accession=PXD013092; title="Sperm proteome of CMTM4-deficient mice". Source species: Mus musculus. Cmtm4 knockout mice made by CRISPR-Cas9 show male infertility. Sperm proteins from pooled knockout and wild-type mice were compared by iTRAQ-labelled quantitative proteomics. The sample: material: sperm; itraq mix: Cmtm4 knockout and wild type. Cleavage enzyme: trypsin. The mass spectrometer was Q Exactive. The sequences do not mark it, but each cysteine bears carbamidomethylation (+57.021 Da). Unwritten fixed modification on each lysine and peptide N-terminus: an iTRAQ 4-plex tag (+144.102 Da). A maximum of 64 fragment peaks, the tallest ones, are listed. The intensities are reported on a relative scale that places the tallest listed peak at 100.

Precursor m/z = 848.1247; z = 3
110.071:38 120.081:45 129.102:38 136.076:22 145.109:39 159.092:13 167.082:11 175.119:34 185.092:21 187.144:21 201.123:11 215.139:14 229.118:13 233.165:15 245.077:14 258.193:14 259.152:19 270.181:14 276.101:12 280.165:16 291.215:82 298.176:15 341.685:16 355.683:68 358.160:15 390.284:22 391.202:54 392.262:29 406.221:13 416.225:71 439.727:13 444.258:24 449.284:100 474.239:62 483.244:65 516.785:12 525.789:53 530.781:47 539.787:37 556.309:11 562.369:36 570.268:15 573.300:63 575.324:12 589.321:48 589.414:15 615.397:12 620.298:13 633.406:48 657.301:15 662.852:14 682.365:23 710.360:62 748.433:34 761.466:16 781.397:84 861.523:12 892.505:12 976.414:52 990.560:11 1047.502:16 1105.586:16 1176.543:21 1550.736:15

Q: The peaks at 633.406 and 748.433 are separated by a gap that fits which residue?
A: The spacing comes out at 115.027. That corresponds to aspartate (D), residue mass 115.027.

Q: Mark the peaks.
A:
mz,ion
449.284,y3
781.397,b6
291.215,y1
355.683,b5^2
483.244,b8^2
573.300,b4
710.360,b5
474.239,b8-H2O^2
391.202,b6^2
589.321,b10^2
633.406,y5
530.781,b9-H2O^2
120.081,imm(F)
145.109,intact tag
110.071,imm(H)
539.787,b9^2
562.369,y4
748.433,y6
392.262,y2
444.258,b3
682.365,a5
185.092,int(PS)
280.165,int(PSI-H2O)
1105.586,y9
298.176,int(PSI)
358.160,int(IDE)
662.852,b11^2
245.077,int(DE)
439.727,b7^2
229.118,int(ID)
615.397,y5-H2O
861.523,y7
167.082,int(PS-H2O)
201.123,int(SI)
990.560,y8

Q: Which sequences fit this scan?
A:
1) VAEEHAPSIVFIDEIDAIGTK [0.99]

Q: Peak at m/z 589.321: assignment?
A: The ion at m/z 589.321 is b10^2, corresponding to the first 10 residues (VAEEHAPSIV), charge 2+.

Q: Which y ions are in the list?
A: y1, y2, y3, y4, y5, y6, y7, y8 and y9.

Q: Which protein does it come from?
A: 26S proteasome regulatory subunit 4 (Psmc1, P62192), residues 273 to 293.